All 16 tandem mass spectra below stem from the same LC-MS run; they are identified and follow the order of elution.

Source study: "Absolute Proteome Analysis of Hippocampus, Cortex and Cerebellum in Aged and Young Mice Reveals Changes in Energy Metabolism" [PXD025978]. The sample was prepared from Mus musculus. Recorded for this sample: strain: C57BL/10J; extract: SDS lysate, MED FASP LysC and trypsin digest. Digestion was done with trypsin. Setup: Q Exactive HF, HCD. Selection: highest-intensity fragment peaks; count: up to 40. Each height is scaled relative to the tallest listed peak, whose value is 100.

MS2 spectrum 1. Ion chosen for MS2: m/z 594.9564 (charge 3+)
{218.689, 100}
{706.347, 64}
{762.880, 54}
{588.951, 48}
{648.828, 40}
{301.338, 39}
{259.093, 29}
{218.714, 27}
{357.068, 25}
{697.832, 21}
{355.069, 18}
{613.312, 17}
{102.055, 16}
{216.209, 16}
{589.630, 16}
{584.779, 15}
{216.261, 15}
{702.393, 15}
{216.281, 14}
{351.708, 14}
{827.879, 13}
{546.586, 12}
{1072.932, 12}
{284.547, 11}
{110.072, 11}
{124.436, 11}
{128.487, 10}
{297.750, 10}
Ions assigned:
y5+: 702.393
y5++: 351.708
y9++: 613.312
y10++: 648.828
y11++: 706.347
y12++: 762.880
b2+: 259.093
y11-NH3++: 697.832
a1+: 102.055
prec-H2O+++: 588.951
imm(H): 110.072
Ranking: {"EEIDAHRDDYHRVK": 0.90}
Precursor error: +1.6 ppm
Observed mass: 1781.847 Da
Order not shown by the fragments: H6-D9, Y10-K14

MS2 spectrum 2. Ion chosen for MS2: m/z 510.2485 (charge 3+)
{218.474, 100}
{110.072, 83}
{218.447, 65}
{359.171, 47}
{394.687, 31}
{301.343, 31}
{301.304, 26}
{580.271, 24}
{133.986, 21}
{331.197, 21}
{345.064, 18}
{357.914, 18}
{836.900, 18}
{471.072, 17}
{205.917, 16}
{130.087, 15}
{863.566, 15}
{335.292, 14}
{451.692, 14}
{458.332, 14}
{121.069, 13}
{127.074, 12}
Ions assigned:
y3+: 331.197
b5+: 580.271
b6++: 359.171
b7++: 394.687
y1-NH3+: 130.087
imm(H): 110.072
Ranking: {"HEEAIHAVACHPSK": 0.90}
Precursor error: -1.0 ppm
Observed mass: 1527.724 Da
Order not shown by the fragments: H1-I5, V8-H11, P12-K14

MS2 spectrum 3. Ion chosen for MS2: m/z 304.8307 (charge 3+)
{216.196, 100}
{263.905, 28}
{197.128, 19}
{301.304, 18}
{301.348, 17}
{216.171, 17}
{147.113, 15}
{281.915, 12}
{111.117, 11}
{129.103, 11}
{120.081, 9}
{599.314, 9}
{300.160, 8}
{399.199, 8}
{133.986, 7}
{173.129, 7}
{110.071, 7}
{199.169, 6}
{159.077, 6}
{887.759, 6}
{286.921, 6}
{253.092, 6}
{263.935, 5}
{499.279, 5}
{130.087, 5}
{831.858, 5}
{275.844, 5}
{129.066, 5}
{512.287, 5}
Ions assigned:
y1+: 147.113
y3+: 399.199
y4+: 512.287
y5+: 599.314
y5++: 300.160
y1-H2O+: 129.103
y1-NH3+: 130.087
imm(H): 110.071
Ranking: {"ELASLHDK": 0.99}
Precursor error: -1.1 ppm
Observed mass: 911.470 Da
Order not shown by the fragments: E1-A3, H6-D7

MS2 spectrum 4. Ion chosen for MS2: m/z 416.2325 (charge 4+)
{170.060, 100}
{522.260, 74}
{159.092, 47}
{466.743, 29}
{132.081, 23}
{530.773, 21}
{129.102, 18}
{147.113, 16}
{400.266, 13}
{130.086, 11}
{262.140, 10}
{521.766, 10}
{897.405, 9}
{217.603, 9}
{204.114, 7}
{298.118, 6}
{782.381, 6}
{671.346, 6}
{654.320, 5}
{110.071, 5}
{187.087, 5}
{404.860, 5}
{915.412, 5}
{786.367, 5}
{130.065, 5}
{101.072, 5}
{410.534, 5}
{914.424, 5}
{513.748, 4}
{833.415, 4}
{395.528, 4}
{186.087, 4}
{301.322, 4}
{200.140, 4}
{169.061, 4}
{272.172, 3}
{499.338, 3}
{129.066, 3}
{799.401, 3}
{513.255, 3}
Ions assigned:
y1+: 147.113
y3+: 400.266
y4+: 499.338
b2+: 186.087
y1-H2O+: 129.102
y1-NH3+: 130.086
b2-NH3+: 169.061
b13-H2O++: 671.346
imm(Q): 101.072
imm(H): 110.071
Ranking: {"GQQALHPTQTTVPRK": 0.90}
Precursor error: -0.0 ppm
Observed mass: 1660.901 Da
Order not shown by the fragments: G1-Q2, Q3-T11, P13-R14

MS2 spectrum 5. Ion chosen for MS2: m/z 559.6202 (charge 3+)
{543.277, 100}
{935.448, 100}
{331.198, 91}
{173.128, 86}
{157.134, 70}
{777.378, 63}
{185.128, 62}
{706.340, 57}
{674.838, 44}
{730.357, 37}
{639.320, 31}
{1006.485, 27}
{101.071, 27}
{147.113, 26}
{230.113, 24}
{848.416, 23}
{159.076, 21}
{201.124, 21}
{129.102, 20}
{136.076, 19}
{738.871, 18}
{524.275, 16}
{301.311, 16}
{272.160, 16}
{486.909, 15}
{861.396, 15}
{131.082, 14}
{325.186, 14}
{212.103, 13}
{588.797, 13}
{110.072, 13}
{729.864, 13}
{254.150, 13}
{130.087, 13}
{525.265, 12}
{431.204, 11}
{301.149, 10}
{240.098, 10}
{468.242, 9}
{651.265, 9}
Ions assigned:
y1+: 147.113
y9++: 524.275
y10++: 588.797
y11++: 639.320
y12++: 674.838
y13++: 738.871
b2+: 201.124
y1-H2O+: 129.102
y1-NH3+: 130.087
y13-H2O++: 729.864
y13-NH3++: 730.357
a2+: 173.128
int(QAT): 301.149
imm(Q): 101.071
Ranking: {"SLQATESELRASQEK": 0.90}
Precursor error: +0.6 ppm
Observed mass: 1675.839 Da
Order not shown by the fragments: S1-L2, S7-E14
Probable second peptide in the scan: LASAAYPDPSK (2+), giving b2+ 185.128, b3+ 272.160, y3+ 331.198, y5+ 543.277, y6+ 706.340, y7+ 777.378, y8+ 848.416, y9+ 935.448, y10+ 1006.485

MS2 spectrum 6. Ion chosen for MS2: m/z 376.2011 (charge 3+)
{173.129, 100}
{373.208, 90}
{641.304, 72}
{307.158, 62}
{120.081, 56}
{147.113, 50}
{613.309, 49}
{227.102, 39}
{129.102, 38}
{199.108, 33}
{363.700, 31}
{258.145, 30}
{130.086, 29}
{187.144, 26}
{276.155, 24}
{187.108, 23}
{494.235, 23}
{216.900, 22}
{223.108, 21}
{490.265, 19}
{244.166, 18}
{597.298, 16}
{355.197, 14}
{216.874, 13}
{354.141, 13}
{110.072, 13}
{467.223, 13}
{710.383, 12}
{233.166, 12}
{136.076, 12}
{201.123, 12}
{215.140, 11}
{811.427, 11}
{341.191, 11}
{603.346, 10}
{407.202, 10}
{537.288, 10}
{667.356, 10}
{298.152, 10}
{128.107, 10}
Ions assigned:
y1+: 147.113
y2+: 276.155
y3+: 373.208
y3++: 187.108
b3+: 407.202
b4+: 494.235
b5+: 641.304
y1-H2O+: 129.102
y1-NH3+: 130.086
y2-H2O+: 258.145
y3-H2O+: 355.197
a2+: 223.108
a5+: 613.309
int(PE-CO): 199.108
int(PE): 227.102
imm(F): 120.081
imm(Y): 136.076
Ranking: {"SYRSFLPEK": 0.99}
Precursor error: -0.3 ppm
Observed mass: 1125.581 Da
Order not shown by the fragments: S1-R3

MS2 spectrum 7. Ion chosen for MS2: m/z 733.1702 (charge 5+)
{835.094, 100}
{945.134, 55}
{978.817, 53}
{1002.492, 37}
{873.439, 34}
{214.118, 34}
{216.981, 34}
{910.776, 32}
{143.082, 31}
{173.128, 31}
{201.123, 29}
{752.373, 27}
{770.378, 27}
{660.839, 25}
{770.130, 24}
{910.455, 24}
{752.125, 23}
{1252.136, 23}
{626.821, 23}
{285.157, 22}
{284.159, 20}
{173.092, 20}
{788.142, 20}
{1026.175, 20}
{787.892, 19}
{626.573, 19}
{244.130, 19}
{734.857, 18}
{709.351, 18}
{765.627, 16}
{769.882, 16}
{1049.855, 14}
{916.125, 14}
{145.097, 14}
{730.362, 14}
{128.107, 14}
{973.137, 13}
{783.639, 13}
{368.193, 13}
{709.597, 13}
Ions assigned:
y10+++: 368.193
y22++: 1252.136
y22+++: 835.094
y23+++: 873.439
y24+++: 916.125
y25+++: 945.134
y26+++: 978.817
y27+++: 1002.492
y28+++: 1026.175
y29+++: 1049.855
b2+: 201.123
y12-H2O++: 626.821
y14-NH3++: 769.882
b3-H2O+: 284.159
a2+: 173.128
int(AA): 143.082
int(TA-CO): 145.097
int(TA): 173.092
int(AAA): 214.118
int(TAA): 244.130
int(AAAA): 285.157
y14-NH3++ 13C: 770.378
Ranking: {"VTTAAAAAATSQDPEQHLTELREPASGTNQRQPSK": 0.90}
Precursor error: +1.5 ppm
Observed mass: 3660.815 Da
Order not shown by the fragments: V1-T2, T3-A6, P14-A25, S26-K35

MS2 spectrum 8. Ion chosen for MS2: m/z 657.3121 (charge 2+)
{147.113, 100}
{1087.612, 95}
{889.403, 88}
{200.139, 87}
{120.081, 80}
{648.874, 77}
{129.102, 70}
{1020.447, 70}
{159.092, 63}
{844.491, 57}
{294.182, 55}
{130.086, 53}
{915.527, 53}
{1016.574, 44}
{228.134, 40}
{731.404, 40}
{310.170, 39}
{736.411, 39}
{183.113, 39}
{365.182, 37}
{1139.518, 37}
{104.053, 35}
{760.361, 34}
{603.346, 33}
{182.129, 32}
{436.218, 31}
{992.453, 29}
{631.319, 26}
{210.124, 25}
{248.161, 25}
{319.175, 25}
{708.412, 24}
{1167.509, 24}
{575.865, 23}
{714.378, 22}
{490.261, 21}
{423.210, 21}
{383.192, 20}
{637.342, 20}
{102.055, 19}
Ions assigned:
y1+: 147.113
y2+: 294.182
b5+: 631.319
b6+: 760.361
b7+: 889.403
b8+: 1020.447
b9+: 1167.509
y1-H2O+: 129.102
y1-NH3+: 130.086
y8-H2O+: 992.453
y9-H2O+: 1139.518
imm(E): 102.055
imm(M): 104.053
imm(F): 120.081
Ranking: {"RFTPEEEMFK": 0.98}
Precursor error: -1.9 ppm
Observed mass: 1312.610 Da
Order not shown by the fragments: R1-E5
Probable second peptide in the scan: QVATALQNLQTK (2+), giving b2+ 228.134, y2+ 248.161, y5+ 603.346, y6+ 731.404, y7+ 844.491, y8+ 915.527, y9+ 1016.574, y10+ 1087.612

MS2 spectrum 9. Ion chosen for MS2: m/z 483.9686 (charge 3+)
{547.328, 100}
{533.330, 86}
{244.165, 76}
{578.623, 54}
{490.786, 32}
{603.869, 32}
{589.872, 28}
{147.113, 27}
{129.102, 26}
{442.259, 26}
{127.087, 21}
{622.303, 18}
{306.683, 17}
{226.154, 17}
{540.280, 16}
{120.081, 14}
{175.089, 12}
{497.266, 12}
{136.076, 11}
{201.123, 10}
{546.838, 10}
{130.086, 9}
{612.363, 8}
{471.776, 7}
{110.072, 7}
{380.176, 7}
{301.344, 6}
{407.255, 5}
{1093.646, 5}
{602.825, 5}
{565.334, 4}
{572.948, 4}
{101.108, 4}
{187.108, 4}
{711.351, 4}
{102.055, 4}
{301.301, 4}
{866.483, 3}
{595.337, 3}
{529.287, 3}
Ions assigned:
y1+: 147.113
y2+: 244.165
b5+: 612.363
b5++: 306.683
b8++: 442.259
b9++: 490.786
b10+: 1093.646
b10++: 547.328
b11++: 603.869
y1-H2O+: 129.102
y1-NH3+: 130.086
y2-H2O+: 226.154
b5-NH3+: 595.337
b8-NH3+: 866.483
imm(K): 101.108
Ranking: {"RRLADLTGPIIPK": 0.99}
Precursor error: +0.9 ppm
Observed mass: 1448.884 Da
Order not shown by the fragments: R1-D5, L6-G8

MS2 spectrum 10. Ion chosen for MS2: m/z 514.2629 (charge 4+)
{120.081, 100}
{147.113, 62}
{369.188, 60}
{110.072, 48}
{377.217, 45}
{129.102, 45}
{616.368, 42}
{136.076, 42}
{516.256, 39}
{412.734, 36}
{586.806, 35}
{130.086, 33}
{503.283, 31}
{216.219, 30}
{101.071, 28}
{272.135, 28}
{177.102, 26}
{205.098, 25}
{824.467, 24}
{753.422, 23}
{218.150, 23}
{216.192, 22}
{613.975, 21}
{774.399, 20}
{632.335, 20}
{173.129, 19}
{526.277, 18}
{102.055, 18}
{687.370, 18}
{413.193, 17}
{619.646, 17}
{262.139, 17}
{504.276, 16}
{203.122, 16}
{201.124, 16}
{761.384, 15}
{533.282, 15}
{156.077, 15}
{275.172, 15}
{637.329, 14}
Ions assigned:
y1+: 147.113
y2+: 218.150
y7+: 687.370
y8+: 774.399
b2+: 272.135
b3+: 369.188
b4+: 516.256
y1-H2O+: 129.102
y1-NH3+: 130.086
y2-NH3+: 201.124
y13-H2O++: 632.335
y15-NH3++: 761.384
imm(Q): 101.071
imm(E): 102.055
imm(H): 110.072
imm(F): 120.081
Ranking: {"RDPFQESGLHLSPTAAEAK": 0.90}
Precursor error: -0.2 ppm
Observed mass: 2053.022 Da
Order not shown by the fragments: R1-D2, Q5-L11, P13-E17

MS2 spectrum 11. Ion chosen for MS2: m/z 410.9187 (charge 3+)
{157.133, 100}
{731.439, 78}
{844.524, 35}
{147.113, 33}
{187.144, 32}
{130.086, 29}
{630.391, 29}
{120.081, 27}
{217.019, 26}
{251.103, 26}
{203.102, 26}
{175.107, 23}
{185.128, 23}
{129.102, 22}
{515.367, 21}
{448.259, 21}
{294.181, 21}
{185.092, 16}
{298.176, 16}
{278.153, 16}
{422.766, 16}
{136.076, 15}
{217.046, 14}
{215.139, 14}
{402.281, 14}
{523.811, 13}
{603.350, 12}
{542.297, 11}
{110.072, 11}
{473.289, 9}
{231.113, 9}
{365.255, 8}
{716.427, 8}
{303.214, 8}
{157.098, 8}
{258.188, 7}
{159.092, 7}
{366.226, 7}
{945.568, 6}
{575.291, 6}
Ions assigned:
y1+: 147.113
y2+: 303.214
y3+: 402.281
y4+: 515.367
y4++: 258.188
y5+: 630.391
y6+: 731.439
y6++: 366.226
y7+: 844.524
y7++: 422.766
y8+: 945.568
y8++: 473.289
y9++: 523.811
b2+: 185.128
y1-H2O+: 129.102
y1-NH3+: 130.086
a2+: 157.133
int(TT-CO): 175.107
int(TT-H2O): 185.092
int(LT-CO): 187.144
int(TT): 203.102
int(LT): 215.139
Ranking: {"ALTTITDLVRK": 0.99}
Precursor error: -0.1 ppm
Observed mass: 1229.734 Da
Order not shown by the fragments: A1-L2

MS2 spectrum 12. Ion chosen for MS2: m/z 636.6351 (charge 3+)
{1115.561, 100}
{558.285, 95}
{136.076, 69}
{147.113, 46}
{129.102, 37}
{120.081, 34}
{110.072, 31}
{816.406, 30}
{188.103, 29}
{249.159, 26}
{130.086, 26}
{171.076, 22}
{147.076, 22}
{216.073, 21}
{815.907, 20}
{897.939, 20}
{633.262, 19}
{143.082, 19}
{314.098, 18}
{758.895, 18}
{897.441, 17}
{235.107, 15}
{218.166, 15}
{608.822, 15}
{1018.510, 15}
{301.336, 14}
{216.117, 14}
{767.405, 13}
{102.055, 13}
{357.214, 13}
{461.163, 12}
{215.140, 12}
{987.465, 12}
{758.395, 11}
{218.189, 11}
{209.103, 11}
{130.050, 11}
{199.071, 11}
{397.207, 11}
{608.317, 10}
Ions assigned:
y1+: 147.113
y8+: 1018.510
y9+: 1115.561
y9++: 558.285
y1-H2O+: 129.102
y1-NH3+: 130.086
b2-NH3+: 199.071
b3-NH3+: 314.098
a2+: 188.103
int(SF): 235.107
imm(E): 102.055
imm(F): 120.081
imm(Y): 136.076
Ranking: {"NTDESFVPGYNFRYAK": 0.90}
Precursor error: -0.8 ppm
Observed mass: 1906.883 Da
Order not shown by the fragments: N1-V7, G9-A15

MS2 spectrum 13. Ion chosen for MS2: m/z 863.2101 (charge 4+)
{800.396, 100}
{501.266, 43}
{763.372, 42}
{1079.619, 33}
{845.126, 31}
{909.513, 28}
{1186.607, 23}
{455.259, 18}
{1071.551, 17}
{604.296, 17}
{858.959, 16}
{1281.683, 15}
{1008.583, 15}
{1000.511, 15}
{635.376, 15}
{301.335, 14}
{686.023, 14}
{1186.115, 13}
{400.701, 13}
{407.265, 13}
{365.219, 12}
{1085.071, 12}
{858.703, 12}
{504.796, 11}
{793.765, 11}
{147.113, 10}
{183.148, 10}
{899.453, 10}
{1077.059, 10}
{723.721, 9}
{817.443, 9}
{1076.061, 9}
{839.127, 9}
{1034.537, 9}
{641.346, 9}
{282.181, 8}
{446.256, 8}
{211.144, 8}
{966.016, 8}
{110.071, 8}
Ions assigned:
y1+: 147.113
y4+: 501.266
y7+: 800.396
y7++: 400.701
y9+: 1000.511
y10+: 1071.551
y12+: 1281.683
y12++: 641.346
y23++: 1186.115
b9+: 909.513
b9++: 455.259
b10+: 1008.583
b10++: 504.796
b11+: 1079.619
b20++: 966.016
b21++: 1034.537
b22++: 1085.071
b22+++: 723.721
b24+++: 793.765
b25+++: 817.443
b9-H2O++: 446.256
b22-H2O++: 1076.061
prec-H2O++++: 858.703
prec-NH3++++: 858.959
int(PI-CO): 183.148
int(PI): 211.144
int(PIA): 282.181
imm(H): 110.071
y23++ 13C: 1186.607
Ranking: {"EPVRVSAVAVAPTSVHSSVGHTPIATVPAMPQEK": 0.90}
Precursor error: -0.7 ppm
Observed mass: 3448.811 Da
Order not shown by the fragments: E1-A9, P12-G20, P23-I24, T26-V27, P28-M30, P31-E33

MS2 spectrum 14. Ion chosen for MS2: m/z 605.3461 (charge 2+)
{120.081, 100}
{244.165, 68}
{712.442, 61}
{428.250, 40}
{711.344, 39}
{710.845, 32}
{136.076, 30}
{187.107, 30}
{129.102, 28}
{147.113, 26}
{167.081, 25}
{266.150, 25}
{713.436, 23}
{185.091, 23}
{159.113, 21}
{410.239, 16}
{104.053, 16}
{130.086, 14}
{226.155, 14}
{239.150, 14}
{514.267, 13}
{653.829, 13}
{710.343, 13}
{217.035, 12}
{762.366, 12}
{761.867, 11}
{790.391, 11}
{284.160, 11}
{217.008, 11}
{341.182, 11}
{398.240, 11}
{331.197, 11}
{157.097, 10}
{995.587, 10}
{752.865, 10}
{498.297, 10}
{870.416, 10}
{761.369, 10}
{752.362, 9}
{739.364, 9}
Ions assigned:
y1+: 147.113
y7+: 712.442
y10+: 995.587
y10++: 498.297
y1-H2O+: 129.102
y1-NH3+: 130.086
a2+: 187.107
a3+: 284.160
Ranking: {"DVPSVPVLNAAK": 0.90}
Precursor error: +1.0 ppm
Observed mass: 1208.678 Da
Order not shown by the fragments: D1-V2, P3-V5, P6-A11

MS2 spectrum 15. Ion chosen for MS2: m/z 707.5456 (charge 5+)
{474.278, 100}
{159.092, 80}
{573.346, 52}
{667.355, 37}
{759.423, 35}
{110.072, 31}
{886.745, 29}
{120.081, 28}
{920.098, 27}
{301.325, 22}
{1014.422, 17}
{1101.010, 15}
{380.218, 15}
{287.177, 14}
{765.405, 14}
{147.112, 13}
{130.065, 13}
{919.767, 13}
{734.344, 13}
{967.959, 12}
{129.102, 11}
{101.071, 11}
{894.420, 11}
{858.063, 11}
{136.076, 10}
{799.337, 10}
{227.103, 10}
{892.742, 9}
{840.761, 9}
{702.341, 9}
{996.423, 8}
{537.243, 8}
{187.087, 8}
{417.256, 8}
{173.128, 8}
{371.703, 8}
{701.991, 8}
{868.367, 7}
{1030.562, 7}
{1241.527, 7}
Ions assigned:
y1+: 147.112
y4+: 417.256
y5+: 474.278
y6+: 573.346
y6++: 287.177
y7+: 759.423
y7++: 380.218
y13++: 667.355
y21+++: 765.405
y23+++: 840.761
b5+: 537.243
b7+: 799.337
b9+: 1014.422
b16++: 894.420
b17++: 967.959
b19++: 1101.010
b19+++: 734.344
b24+++: 892.742
y1-H2O+: 129.102
y7-NH3++: 371.703
b8-H2O+: 868.367
b9-H2O+: 996.423
int(PE): 227.103
imm(Q): 101.071
imm(H): 110.072
imm(F): 120.081
imm(W): 159.092
Ranking: {"GQDHVDFSQPEPHTVLFHEPGSFSVWVGGRGK": 0.90}
Precursor error: +0.1 ppm
Observed mass: 3532.692 Da
Order not shown by the fragments: G1-V5, D6-F7, S8-Q9, P10-E11, P12-L16, H18-E19, P20-S24, G29-G31

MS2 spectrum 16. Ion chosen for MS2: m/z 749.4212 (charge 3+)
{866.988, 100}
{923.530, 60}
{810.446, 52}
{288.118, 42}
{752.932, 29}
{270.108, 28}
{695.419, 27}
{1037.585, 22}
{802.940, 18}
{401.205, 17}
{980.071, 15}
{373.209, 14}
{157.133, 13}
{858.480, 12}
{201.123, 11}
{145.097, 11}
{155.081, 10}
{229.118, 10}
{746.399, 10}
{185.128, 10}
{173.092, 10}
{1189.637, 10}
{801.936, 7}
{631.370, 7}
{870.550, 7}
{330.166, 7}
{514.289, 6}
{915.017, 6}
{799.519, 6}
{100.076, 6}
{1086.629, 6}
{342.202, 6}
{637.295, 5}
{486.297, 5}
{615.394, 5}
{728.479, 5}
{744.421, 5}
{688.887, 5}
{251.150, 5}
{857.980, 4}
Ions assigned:
y12++: 695.419
y13++: 752.932
y14++: 810.446
y15++: 866.988
y16++: 923.530
y17++: 980.071
y18++: 1037.585
b2+: 173.092
b3+: 288.118
b4+: 401.205
b5+: 514.289
y13-NH3++: 744.421
y14-NH3++: 801.936
y15-H2O++: 857.980
y15-NH3++: 858.480
y16-NH3++: 915.017
b2-H2O+: 155.081
b3-H2O+: 270.108
a2+: 145.097
a4+: 373.209
int(SL): 201.123
int(DL): 229.118
int(TDL): 330.166
int(DLL): 342.202
Ranking: {"ATDLLLDDSLVSLFGNRRLK": 0.90}
Precursor error: -0.6 ppm
Observed mass: 2245.242 Da
Order not shown by the fragments: A1-T2, S9-K20
Probable second peptide in the scan: LADDVDLEQVANETHGHVGADLAALCSEAALQAIRK (5+), giving b2+ 185.128, y5+ 615.394, y6+ 728.479, y7+ 799.519, y8+ 870.550, y10+ 1086.629, y11+ 1189.637